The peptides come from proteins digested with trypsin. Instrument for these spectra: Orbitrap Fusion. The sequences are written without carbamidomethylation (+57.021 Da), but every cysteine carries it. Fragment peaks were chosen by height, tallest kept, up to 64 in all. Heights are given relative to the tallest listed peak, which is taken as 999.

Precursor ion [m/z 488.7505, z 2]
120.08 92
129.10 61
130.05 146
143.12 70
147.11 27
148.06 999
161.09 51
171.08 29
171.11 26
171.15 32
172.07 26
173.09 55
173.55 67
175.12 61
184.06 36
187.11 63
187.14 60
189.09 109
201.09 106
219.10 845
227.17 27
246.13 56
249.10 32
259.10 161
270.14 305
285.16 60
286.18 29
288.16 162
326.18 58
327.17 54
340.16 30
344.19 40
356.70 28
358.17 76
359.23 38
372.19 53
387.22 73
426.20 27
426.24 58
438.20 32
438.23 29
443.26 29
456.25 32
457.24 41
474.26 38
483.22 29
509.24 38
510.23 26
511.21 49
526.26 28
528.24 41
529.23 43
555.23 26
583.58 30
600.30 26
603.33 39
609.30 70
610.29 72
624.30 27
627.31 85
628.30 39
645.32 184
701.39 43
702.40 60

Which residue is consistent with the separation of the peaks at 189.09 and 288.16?
The gap amounts to 99.07; the matching residue is valine (V) at residue mass 99.07.

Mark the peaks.
y_1 148.06; y_2 219.10; b_2 189.09; b_3 288.16; b_4 387.22; b_5 474.26; b_7 645.32; y_1-H2O 130.05; y_2-H2O 201.09; b_2-H2O 171.08; b_3-H2O 270.14; b_5-H2O 456.25; b_7-H2O 627.31; b_7-NH3 628.30; a_2 161.09; a_4 359.23; int GI-CO 143.12; int GI 171.11; int NG 172.07; int SV 187.11; int SNG 259.10; int NGI 285.16; int SVV 286.18; int VSNG 358.17; int SNGI 372.19

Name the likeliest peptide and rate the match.
TSVVSNGIAE
Reliability: very strong, 99%